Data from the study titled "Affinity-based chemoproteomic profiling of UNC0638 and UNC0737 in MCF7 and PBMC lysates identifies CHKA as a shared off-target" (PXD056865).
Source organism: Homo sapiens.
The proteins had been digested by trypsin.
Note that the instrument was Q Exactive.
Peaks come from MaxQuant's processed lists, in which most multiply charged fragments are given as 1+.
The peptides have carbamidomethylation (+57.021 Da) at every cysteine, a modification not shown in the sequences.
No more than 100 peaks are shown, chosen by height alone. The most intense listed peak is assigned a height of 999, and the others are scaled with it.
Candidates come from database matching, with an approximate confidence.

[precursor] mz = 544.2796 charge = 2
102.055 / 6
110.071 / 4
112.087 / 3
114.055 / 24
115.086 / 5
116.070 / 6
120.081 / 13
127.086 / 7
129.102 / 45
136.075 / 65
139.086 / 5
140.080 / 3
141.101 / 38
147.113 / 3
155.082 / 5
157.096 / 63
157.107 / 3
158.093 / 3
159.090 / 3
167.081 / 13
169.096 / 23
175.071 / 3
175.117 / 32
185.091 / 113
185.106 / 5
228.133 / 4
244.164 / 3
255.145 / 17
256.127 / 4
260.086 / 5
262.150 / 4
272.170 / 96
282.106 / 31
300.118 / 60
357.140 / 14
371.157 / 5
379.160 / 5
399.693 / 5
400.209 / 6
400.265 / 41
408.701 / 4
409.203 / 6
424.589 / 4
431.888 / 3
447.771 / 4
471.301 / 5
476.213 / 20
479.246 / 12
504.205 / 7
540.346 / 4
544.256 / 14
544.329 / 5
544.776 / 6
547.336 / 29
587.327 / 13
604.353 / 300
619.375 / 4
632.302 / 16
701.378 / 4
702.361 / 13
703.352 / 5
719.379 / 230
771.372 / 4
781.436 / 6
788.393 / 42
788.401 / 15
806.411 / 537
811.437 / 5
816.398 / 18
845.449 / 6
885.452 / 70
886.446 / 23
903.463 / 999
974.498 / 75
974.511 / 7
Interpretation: (ac)-AAPSDGFKPR, firm, 99%
Elemental formula: C48H74N14O15 | Calculated monoisotopic mass: 1086.5458 Da | Precursor mass error: -1.1 ppm | Bond coverage: 9 of 9 | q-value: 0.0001 | Source protein: Ribosomal RNA small subunit methyltransferase NEP1 (EMG1, Q92979) | Residues whose order the peaks leave open: none
Annotation: y1+ at 175.117, y2+ at 272.170, y3+ at 400.265, y4+ at 547.336, y5+ at 604.353, y6+ at 719.379, y7+ at 806.411, y8+ at 903.463, y9+ at 974.498, b1+ at 114.055, b2+ at 185.091, y1-H2O+ at 157.107, y1-NH3+ at 158.093, y2-NH3+ at 255.145, y5-NH3+ at 587.327, y7-H2O+ at 788.401, y8-H2O+ at 885.452, y9-NH3++ at 479.246, b2-H2O+ at 167.081, b8-H2O++ at 399.693, a2+ at 157.096, int AP-CO at 141.101, int AP at 169.096, int APS at 256.127, int SDG at 260.086, int PSD-H2O at 282.106, int PSD at 300.118, int PSDG at 357.140, int PSDGF at 504.205, int PSDGFK at 632.302, R-NH3 immonium at 112.087, F immonium at 120.081